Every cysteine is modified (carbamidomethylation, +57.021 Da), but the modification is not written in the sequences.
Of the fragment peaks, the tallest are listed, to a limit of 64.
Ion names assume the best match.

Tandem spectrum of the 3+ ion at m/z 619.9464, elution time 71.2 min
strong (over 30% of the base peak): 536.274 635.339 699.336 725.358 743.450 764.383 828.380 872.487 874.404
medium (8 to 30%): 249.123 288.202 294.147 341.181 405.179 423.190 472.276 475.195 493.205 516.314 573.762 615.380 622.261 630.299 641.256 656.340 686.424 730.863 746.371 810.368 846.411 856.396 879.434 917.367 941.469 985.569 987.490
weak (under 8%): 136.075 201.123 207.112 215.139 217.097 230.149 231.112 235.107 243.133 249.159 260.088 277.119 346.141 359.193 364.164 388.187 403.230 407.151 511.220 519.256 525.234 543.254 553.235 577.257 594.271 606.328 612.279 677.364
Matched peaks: 294.147: y2, 423.190: y3, 536.274: y4, 699.336: y5, 828.380: y6, 941.469: y7, 277.119: b2, 511.220: b4, 917.367: b8, 230.149: y2-CH4SO, 359.193: y3-CH4SO, 405.179: y3-H2O, 472.276: y4-CH4SO, 635.339: y5-CH4SO, 764.383: y6-CH4SO, 810.368: y6-H2O, 493.205: b4-H2O, 249.123: a2, 260.088: int. SGD, 553.235: int. YLEM[Oxidation], 136.075: Imm-Y
Best hit: EFFSFSGDIEYLEM[Oxidation]K
Reliability: 99%
Lower-ranked matches: none in contention
PTMs: oxidation on M14
Calculated mass: 1856.8179 Da
Bonds covered: 8 of 14
Measured neutral mass: 1856.817 Da

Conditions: The specimen is from Solanum tuberosum. Conditions of this sample: material: recombinant protein (GST-StBPA) in vitro kinase reaction; treatment: MBP-StBAK1 kinase domain. Digestion enzyme: trypsin. Spectra were acquired on Q Exactive.